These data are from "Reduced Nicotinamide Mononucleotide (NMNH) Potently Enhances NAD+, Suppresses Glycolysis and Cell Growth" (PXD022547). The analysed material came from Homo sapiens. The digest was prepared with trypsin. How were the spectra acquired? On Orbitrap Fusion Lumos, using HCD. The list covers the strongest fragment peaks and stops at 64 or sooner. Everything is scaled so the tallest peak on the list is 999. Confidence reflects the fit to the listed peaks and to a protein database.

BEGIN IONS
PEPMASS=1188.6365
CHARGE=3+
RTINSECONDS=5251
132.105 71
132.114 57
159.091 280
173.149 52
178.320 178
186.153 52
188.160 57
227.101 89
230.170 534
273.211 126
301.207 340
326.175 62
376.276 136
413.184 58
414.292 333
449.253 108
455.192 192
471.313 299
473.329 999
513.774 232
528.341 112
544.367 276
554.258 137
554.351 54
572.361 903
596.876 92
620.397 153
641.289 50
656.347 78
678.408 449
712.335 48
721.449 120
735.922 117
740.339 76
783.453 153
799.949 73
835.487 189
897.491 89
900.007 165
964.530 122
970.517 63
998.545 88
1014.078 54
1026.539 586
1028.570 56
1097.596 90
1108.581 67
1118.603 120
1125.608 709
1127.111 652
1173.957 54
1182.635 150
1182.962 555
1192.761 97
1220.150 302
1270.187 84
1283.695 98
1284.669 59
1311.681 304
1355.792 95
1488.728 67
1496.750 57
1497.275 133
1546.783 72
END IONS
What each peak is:
- y2, 473.329
- b4, 572.361
- b9, 1125.608
- y15(2+), 1127.111
- b8, 1026.539
- p-NH3(3+), 1182.962
- cleaved tag, 230.170
- y7(2+), 678.408
- b1, 301.207
- b2, 414.292
- b10, 1311.681
- y16(2+), 1220.150
- b3, 471.313
- immonium W, 159.091
- a4, 544.367
- internal PNNE, 455.192
- y5, 835.487
- y11(2+), 900.007
- b6, 783.453
- y3, 620.397
- p-H2O(3+), 1182.635
- internal PNNEV, 554.258
- y1, 376.276
- a1, 273.211
- y12(2+), 964.530
- y15-NH3(2+), 1118.603
- y4, 721.449
- y8(2+), 735.922
- a10, 1283.695
- y6(2+), 596.876
- internal PE, 227.101
- b7, 897.491
- a8, 998.545
- internal PNNEVW, 740.339
- y9(2+), 799.949
- b9-NH3, 1108.581
- internal WPE, 413.184
- b4-H2O, 554.351
Best hit: (+229.16)-ALGTPNNEVWPEVESLQDYK(+229.16)NTFPK(+229.16)
Confidence: confident
Elemental formula: C154[13C]12H254N35[15N]3O48; Calculated mass: 3562.8916 Da; Bonds covered: 20 of 24; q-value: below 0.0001; Source protein: Cyclin-dependent kinase 1 (CDK1, P06493); Residues: 219-243; Species: Homo sapiens; Observed mass: 3562.888 Da